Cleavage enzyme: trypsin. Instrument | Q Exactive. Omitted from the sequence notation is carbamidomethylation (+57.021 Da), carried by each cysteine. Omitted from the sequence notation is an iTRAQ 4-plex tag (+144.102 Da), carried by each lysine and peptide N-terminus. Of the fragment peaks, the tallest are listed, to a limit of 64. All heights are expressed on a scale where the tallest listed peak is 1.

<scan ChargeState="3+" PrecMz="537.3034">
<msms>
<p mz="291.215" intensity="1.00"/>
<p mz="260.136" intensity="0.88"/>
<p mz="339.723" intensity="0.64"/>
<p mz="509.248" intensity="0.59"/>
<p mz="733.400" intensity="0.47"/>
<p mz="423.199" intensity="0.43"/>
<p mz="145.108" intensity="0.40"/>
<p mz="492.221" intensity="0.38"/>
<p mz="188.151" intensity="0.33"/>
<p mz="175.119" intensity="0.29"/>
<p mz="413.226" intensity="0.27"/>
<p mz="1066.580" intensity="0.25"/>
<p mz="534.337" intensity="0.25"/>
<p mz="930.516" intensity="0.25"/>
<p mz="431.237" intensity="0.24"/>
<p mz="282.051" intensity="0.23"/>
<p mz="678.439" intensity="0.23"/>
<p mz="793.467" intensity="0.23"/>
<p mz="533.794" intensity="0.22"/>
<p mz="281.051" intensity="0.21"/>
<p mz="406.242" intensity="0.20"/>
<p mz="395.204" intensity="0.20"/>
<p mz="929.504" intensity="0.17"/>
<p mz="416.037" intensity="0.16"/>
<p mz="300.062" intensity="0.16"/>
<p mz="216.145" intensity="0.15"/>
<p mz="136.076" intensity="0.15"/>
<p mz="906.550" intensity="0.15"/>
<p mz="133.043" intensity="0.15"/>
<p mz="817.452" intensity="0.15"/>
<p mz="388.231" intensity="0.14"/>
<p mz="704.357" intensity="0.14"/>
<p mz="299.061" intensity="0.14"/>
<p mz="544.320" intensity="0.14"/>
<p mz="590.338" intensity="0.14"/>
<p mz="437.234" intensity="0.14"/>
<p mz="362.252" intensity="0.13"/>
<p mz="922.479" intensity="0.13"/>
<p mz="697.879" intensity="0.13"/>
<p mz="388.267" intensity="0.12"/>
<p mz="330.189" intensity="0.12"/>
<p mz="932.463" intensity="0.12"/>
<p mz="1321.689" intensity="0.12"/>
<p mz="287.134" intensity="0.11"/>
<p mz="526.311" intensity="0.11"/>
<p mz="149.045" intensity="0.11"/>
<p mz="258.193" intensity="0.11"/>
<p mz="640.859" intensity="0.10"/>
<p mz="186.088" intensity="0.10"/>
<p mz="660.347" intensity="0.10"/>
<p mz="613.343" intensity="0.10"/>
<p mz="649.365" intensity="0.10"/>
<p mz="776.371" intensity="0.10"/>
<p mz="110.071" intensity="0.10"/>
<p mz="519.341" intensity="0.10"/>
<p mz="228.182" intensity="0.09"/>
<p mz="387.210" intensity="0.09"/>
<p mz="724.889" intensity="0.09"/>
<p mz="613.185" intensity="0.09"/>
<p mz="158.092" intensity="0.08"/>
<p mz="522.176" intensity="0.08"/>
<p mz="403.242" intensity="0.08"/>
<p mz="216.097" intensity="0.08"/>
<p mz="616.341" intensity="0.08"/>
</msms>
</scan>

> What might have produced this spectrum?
{"ANTLCIDKDK": 0.99}

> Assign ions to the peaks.
291.22 = y1, 339.72 = y3++, 145.11 = whole tag, 188.15 = a1, 413.23 = b3-H2O, 1066.58 = y6, 431.24 = b3, 678.44 = y3, 793.47 = y4, 533.79 = y6++, 406.24 = y2, 216.15 = b1, 906.55 = y5, 133.04 = imm C(cam), 388.23 = y2-H2O, 704.36 = b5, 544.32 = b4, 590.34 = y7++, 697.88 = y9++, 330.19 = b2, 932.46 = b7, 526.31 = b4-H2O, 640.86 = y8++, 660.35 = b9++, 403.24 = a3, 216.10 = internal-NT, 616.34 = internal-IDKD

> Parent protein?
Tektin-5 (Tekt5, G5E8A8), residues 459 to 468.

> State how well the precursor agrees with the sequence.
Computed m/z 537.3030, giving +0.8 ppm error.

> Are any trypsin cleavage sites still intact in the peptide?
It contains 1, located after K8.